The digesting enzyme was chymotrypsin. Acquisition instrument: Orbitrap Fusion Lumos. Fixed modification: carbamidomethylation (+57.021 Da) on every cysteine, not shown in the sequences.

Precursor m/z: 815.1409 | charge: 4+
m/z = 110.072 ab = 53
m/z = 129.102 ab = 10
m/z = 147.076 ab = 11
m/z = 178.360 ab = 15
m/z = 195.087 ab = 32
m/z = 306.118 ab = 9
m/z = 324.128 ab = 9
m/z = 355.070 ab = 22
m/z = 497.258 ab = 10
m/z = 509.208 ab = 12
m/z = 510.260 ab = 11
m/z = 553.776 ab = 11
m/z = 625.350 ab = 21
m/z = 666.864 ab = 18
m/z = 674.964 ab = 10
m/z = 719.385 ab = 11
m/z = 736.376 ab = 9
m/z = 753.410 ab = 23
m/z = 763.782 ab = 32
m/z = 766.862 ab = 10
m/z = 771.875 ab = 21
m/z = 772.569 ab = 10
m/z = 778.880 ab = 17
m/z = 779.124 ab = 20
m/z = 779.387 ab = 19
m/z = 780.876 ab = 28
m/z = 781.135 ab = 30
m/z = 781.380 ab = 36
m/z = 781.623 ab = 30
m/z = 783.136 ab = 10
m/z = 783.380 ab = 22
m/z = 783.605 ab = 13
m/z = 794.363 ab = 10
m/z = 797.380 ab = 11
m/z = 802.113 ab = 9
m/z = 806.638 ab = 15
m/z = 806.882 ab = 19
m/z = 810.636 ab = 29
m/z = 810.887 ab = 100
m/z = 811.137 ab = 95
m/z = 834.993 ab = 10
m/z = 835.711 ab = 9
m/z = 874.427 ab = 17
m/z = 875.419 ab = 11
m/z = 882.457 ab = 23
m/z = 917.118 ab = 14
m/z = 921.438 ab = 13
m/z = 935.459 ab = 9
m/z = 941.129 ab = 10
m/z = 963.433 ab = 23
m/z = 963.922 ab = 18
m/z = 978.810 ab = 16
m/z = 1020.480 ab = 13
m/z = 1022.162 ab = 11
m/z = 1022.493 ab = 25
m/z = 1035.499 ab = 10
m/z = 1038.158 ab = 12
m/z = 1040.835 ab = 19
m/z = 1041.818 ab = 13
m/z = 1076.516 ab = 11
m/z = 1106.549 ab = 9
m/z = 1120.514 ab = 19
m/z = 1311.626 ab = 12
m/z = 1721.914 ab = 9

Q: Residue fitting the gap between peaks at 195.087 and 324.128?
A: The two peaks differ by 129.041; this matches glutamate (E), residue mass 129.043.

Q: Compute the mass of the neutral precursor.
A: The value is 3256.534 Da, the product of (m/z − 1.00728) and 4.

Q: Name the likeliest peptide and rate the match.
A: HGENAKGESGQSTNREQDLLSHEQKGRHQ, 0.99

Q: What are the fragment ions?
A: 110.072 immonium H; 147.076 y1; 195.087 b2; 306.118 b3-H2O; 324.128 b3; 497.258 y4; 509.208 b5; 510.260 y8 2+; 553.776 y9 2+; 625.350 y5; 666.864 y11 2+; 736.376 y6-NH3; 753.410 y6; 779.387 y13-H2O 2+; 780.876 y28 4+; 783.380 y20 3+; 810.636 parent-H2O 4+; 810.887 parent-NH3 4+; 811.137 parent-NH3 4+ iso1; 835.711 b23 3+; 874.427 y23 3+; 882.457 y7; 917.118 y24 3+; 963.433 b18 2+; 978.810 y26 3+; 1040.835 y28 3+; 1076.516 b20 2+; 1106.549 y9